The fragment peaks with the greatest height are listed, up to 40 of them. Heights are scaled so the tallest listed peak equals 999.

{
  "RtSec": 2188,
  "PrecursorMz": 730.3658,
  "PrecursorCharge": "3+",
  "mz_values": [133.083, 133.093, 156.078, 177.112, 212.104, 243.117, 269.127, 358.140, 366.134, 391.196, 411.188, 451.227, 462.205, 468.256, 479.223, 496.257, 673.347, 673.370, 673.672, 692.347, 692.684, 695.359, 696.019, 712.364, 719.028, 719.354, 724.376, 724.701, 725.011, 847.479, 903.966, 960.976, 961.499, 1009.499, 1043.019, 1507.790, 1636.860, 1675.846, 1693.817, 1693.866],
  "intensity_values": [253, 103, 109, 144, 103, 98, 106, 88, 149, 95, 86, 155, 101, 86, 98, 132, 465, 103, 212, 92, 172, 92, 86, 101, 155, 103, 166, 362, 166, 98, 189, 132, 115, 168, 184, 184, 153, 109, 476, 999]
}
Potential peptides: {"NGPNLGEYLFERLSLKDSH": "fairly confident"}
Modifications: none
Molecular formula: C97H149N27O31
Theoretical neutral mass: 2188.0913 Da
Precursor mass error: -7.2 ppm
Intensity explained: 45%
Protein match: Ferritin-like protein (X801_05009, A0A1S8WX80)
Location: 155-173
Organism: Opisthorchis viverrini
Order taken from the database: N1-P3, Y8-K16, D17-S18
Peak assignments:
156.078	y1
212.104	int. PN
269.127	b3
358.140	y3
366.134	b4-NH3
468.256	a5
479.223	b5-NH3
496.257	b5
724.376	precursor-H2O 3+
724.701	precursor-NH3 3+
903.966	y15 2+
960.976	y16 2+
1507.790	y12
1636.860	y13
1675.846	y14-H2O
1693.866	y14

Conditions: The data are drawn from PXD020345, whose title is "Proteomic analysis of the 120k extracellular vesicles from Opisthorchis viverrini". Organism: Opisthorchis viverrini. The sample: material: 120k extracellular vesicles from adult worm excretory/secretory products; medium: RPMI 1640 with 1% glucose; extract: surface peptides (trypsin shaving). The enzyme used for digestion was trypsin. Recorded on TripleTOF 6600.